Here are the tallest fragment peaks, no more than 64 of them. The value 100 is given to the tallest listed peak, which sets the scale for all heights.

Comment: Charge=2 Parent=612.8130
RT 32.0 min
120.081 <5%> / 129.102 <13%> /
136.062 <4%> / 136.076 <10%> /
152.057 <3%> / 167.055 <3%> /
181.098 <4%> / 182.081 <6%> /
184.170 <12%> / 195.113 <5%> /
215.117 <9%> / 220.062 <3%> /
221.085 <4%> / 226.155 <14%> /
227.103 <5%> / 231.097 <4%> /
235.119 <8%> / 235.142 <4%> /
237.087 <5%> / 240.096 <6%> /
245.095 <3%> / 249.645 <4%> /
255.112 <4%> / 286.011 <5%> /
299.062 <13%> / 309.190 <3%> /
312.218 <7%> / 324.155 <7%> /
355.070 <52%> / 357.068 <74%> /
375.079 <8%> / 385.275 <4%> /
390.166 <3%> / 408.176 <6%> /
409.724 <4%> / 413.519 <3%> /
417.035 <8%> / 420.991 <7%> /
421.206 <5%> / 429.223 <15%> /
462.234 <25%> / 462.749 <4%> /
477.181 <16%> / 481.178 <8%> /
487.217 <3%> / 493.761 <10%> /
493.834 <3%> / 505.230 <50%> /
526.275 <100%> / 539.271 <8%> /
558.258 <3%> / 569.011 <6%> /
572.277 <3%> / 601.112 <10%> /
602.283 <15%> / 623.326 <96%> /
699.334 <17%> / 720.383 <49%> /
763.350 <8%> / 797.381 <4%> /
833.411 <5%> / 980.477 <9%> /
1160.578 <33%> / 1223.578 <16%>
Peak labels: Imm-Y 136.076, y1 182.081, int(PP) 195.113, int(PE) 227.103, b2 235.119, int(PPE) 324.155, y3-H2O 390.166, y3 408.176, int(PPPE) 421.206, b4 429.223, y4-H2O 487.217, y4 505.230, b5 526.275, y5 602.283, b6 623.326, y6 699.334, b7 720.383
Putative IDs:
- HPPPPPPPPEY	0.99
Elemental formula: C60H81N13O15
Calculated monoisotopic mass: 1223.5975 Da
Mass error: +11.4 ppm
Explained intensity: 47%
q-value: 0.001
From protein: Heterogeneous nuclear ribonucleoprotein L (HNRNPL, P14866)
Residues: 365-375
Measured neutral mass: 1223.611 Da
Residues whose order the peaks leave open: H1-P2, P9-E10

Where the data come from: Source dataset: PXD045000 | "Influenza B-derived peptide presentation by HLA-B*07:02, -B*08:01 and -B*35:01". The sample comes from Homo sapiens. Sample conditions: strain: C1R.B*35:01; material: B-lymphoblastoid cells; genotype: transfected with HLA-B*35:01; treatment: uninfected; extract: HLA class I peptides immunopurified with W6/32 antibody; fraction: pool 9. Keep in mind that nobody digested this sample with a protease before measuring it. Which instrument? Q Exactive.